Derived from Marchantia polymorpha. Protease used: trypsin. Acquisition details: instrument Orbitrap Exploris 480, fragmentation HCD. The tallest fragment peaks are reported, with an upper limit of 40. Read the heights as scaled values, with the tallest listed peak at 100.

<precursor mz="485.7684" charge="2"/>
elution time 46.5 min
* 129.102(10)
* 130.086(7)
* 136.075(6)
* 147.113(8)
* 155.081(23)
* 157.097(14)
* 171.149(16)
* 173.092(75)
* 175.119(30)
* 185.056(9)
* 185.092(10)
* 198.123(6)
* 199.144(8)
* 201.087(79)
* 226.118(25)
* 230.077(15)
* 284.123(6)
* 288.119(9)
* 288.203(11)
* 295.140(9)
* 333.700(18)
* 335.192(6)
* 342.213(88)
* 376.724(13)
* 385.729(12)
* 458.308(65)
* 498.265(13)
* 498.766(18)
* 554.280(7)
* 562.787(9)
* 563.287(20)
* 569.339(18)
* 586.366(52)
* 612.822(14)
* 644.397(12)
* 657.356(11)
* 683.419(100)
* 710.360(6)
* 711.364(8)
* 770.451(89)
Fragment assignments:
m/z 175.119: y1 +R
m/z 288.203: y2 +L
m/z 458.308: y4 +GI
m/z 586.366: y5 +Q
m/z 683.419: y6 +P
m/z 342.213: y6^2
m/z 770.451: y7 +S
m/z 385.729: y7^2
m/z 201.087: b2 +AE
m/z 288.119: b3 +S
m/z 569.339: y5-17
m/z 333.700: y6-17^2
m/z 376.724: y7-18^2
m/z 173.092: a2
m/z 157.097: int(SP-28)
m/z 185.092: int(SP)
m/z 198.123: int(PQ-28)
m/z 226.118: int(PQ)
Peptide: AESPQGILR
Confidence: 99%
Molecular formula: C41H71N13O14; Calculated monoisotopic mass: 969.5243 Da; Error: -2.2 ppm; Cleavages seen: 6 of 8; Protein: Clathrin heavy chain (AXG93_2402s1260, A0A176VTJ1); Residues: 398-406; Organism: Marchantia polymorpha; Specificity: one end was not made by the enzyme; Order not shown by the fragments: A1-E2, G6-I7